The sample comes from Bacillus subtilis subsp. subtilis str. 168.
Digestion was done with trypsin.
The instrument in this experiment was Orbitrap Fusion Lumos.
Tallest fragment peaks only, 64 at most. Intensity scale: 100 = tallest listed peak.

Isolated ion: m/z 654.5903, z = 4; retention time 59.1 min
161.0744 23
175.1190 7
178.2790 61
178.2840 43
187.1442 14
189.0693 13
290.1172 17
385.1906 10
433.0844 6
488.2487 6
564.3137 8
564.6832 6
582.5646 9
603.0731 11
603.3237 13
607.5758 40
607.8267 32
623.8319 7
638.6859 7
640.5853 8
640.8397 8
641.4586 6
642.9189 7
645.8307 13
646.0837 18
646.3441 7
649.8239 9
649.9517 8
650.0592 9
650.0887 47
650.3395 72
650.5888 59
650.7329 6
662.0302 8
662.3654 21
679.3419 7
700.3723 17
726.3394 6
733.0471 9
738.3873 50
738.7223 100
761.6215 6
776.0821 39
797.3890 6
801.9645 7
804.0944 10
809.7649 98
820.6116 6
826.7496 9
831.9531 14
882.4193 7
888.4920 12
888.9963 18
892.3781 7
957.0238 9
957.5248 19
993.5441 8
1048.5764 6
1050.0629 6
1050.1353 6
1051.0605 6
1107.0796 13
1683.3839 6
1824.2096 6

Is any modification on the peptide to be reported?
None to report.

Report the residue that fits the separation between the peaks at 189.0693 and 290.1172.
Taking the difference yields 101.0479, in agreement with threonine (T), residue mass 101.0477.

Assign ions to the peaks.
175.12 (y1 +R); 564.31 (y4 +EFI); 679.34 (y5 +D); 1048.58 (y8 +QIK); 831.95 (y13++); 888.49 (y14++ +I); 957.02 (y15++ +H); 662.03 (y16+++ +A); 1050.06 (y17++ +D); 700.37 (y17+++); 1107.08 (y18++ +N); 738.39 (y18+++); 776.08 (y19+++ +L); 809.76 (y20+++ +T); 607.58 (y20++++); 189.07 (b2 +GM); 290.12 (b3 +T); 646.34 (b17+++); 385.19 (b4-H2O); 161.07 (a2); 650.09 (precursor-H2O++++); 650.34 (precursor-NH3++++); 607.83 (y20++++ iso1); 650.59 (precursor-NH3++++ iso1); 738.72 (y18+++ iso1); 889.00 (y14++ iso1); 957.52 (y15++ iso1)

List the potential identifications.
GMTLNDAHIFVRPDQIKDEFIR
Match probability: 99%
Next best: n/a